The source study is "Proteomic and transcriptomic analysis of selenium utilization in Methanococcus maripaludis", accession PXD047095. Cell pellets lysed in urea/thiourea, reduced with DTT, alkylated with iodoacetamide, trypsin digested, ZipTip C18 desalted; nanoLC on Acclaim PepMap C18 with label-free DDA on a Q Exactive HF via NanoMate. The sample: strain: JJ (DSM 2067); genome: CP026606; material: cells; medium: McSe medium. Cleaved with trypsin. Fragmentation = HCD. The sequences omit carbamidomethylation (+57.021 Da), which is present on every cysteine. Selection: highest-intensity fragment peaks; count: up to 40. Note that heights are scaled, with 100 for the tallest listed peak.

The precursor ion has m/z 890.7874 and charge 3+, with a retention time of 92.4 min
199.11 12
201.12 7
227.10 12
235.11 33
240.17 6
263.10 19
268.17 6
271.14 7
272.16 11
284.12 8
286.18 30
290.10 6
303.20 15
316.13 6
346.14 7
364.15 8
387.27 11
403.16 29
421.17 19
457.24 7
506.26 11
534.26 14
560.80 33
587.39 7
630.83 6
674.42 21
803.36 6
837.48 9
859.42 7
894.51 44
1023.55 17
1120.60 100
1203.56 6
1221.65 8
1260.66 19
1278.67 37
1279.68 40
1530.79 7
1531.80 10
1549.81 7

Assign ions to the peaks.
387.27	y3+ +LVR
587.39	y5+ +TV
674.42	y6+ +S
837.48	y7+ +Y
894.51	y8+ +G
1023.55	y9+ +E
1120.60	y10+ +P
560.80	y10++
1221.65	y11+ +T
1278.67	y12+ +G
263.10	b2+ +DF
364.15	b3+ +T
421.17	b4+ +G
534.26	b5+ +I
1260.66	y12-H2O+
630.83	y12-H2O++
1530.79	y15-H2O+
346.14	b3-H2O+
403.16	b4-H2O+
235.11	a2+
506.26	a5+
199.11	TP internal
201.12	IS internal
227.10	PE internal
271.14	VGN internal
272.16	TGI internal
284.12	PEG internal
290.10	SSD internal
1279.68	y12+ 13C
1531.80	y15-H2O+ 13C

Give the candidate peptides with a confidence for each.
DFTGISSDISVGNVGTPEGYSTVLVR (prob. 0.99)

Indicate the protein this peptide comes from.
Coenzyme F420 hydrogenase subunit beta (HNP85_001518, A0A8T4H3Z4), residues 291 to 316; the same sequence is also encoded elsewhere (other genes: 4).

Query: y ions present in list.
y3, y5, y6, y7, y8, y9, y10, y11 and y12.

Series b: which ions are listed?
b2, b3, b4 and b5.

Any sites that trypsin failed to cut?
No missed sites.